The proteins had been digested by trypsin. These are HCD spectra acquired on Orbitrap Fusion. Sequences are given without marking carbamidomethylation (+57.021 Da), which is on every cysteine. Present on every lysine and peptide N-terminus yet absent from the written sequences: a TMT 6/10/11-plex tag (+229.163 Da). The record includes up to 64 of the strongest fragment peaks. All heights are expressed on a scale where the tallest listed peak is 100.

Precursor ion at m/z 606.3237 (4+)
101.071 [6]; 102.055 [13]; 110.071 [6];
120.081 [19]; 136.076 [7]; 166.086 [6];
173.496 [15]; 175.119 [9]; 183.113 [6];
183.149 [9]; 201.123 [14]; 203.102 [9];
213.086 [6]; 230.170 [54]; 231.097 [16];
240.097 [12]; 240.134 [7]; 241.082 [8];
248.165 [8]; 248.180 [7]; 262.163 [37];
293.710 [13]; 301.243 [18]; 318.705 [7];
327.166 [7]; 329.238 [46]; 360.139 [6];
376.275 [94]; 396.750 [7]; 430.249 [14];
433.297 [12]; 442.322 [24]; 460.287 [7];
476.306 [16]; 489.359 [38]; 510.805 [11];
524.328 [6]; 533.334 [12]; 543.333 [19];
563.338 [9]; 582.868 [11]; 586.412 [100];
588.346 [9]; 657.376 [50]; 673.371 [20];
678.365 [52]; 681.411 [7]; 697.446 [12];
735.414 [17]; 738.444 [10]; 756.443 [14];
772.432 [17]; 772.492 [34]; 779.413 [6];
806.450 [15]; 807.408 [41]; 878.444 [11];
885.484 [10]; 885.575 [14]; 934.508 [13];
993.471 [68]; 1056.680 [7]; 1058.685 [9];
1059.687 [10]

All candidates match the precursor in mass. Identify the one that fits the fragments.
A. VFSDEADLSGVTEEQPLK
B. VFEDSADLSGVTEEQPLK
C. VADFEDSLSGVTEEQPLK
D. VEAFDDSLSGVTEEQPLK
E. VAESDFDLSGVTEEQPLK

Candidate A. A count of matched b and y ions gives 11 for A, 9 for B, 6 for C, 6 for D and 7 for E.

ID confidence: secure, 99%
Ions assigned:
101.071: imm(Q)
102.055: imm(E)
120.081: imm(F)
183.113: internal LS-H2O
201.123: internal LS
203.102: internal TE-CO
213.086: internal TE-H2O
230.170: whole tag
231.097: internal TE
293.710: y3²⁺
301.243: a1
329.238: b1
360.139: internal TEE
376.275: y1
476.306: b2
489.359: y2
563.338: b3
586.412: y3
678.365: b4
697.446: y4-NH3
779.413: a5
807.408: b5
878.444: b6
993.471: b7
Another precursor seems to contribute: EAINVEQAFQTIAR, charge 3, m/z 607.00; its peaks: y1 175.119, b2 430.249, y4 460.287, b3 543.333, y5 588.346, b4 657.376, y6 735.414, b5 756.443, y7 806.450, b6 885.484, y8 934.508